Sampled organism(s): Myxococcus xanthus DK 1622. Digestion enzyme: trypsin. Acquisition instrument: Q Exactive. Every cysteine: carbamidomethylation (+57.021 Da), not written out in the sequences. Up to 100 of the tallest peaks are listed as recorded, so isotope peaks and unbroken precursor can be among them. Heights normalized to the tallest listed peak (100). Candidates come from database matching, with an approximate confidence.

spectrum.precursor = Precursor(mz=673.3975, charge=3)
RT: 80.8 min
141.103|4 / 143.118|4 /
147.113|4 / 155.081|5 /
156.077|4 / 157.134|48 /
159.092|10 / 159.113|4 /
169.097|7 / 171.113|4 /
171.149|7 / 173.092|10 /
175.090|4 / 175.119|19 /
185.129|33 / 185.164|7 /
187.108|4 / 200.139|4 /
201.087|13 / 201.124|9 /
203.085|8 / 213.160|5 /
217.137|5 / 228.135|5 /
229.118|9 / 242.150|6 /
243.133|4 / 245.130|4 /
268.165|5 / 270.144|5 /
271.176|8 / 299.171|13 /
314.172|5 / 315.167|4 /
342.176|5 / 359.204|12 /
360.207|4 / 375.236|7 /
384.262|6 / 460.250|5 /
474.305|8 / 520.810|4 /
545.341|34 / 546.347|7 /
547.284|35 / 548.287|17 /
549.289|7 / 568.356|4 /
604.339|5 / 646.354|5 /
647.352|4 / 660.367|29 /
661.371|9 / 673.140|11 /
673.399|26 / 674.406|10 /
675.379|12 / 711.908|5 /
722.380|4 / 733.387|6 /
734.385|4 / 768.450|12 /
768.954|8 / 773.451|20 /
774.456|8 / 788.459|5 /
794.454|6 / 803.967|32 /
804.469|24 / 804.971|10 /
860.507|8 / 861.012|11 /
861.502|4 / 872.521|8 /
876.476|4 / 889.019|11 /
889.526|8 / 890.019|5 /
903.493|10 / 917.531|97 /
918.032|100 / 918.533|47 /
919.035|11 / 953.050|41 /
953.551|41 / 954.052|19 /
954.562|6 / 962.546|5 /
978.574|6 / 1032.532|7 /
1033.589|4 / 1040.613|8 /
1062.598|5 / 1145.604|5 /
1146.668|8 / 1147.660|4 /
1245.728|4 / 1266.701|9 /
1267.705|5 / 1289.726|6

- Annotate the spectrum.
  m/z 175.119: y(1) +R
m/z 375.236: y(3) +VT
m/z 474.305: y(4) +V
m/z 545.341: y(5) +A
m/z 660.367: y(6) +D
m/z 773.451: y(7) +L
m/z 872.521: y(8) +V
m/z 1040.613: y(10) +PA
m/z 520.810: y(10)^2
m/z 1266.701: y(12) +PE
m/z 711.908: y(13)^2 +R
m/z 768.450: y(14)^2 +L
m/z 803.967: y(15)^2 +A
m/z 860.507: y(16)^2 +L
m/z 889.019: y(17)^2 +G
m/z 917.531: y(18)^2 +G
m/z 953.050: y(19)^2 +A
m/z 185.129: b(2) +LA
m/z 242.150: b(3) +G
m/z 299.171: b(4) +G
m/z 978.574: b(10)
m/z 1146.668: b(12) +PA
m/z 1245.728: b(13) +V
m/z 157.134: a(2)
m/z 271.176: a(4)
m/z 673.399: p^3
m/z 141.103: internal PA-28
m/z 143.118: internal GL-28
m/z 169.097: internal PA
m/z 171.113: internal GL
m/z 185.164: internal VL-28
m/z 201.124: internal VT
m/z 213.160: internal VL
m/z 228.135: internal GGL
m/z 229.118: internal LD
m/z 268.165: internal PAV
m/z 546.347: y(5) M+1
m/z 661.371: y(6) M+1
m/z 768.954: y(14)^2 M+1
m/z 774.456: y(7) M+1
m/z 804.469: y(15)^2 M+1
m/z 804.971: y(15)^2 M+2
m/z 861.012: y(16)^2 M+1
m/z 889.526: y(17)^2 M+1
m/z 918.032: y(18)^2 M+1
m/z 918.533: y(18)^2 M+2
m/z 919.035: y(18)^2 M+3
m/z 953.551: y(19)^2 M+1
m/z 954.052: y(19)^2 M+2
m/z 954.562: y(19)^2 M+3
m/z 1267.705: y(12) M+1

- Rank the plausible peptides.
  LAGGLALRPEPAVLDAVVTR
How sure: 99%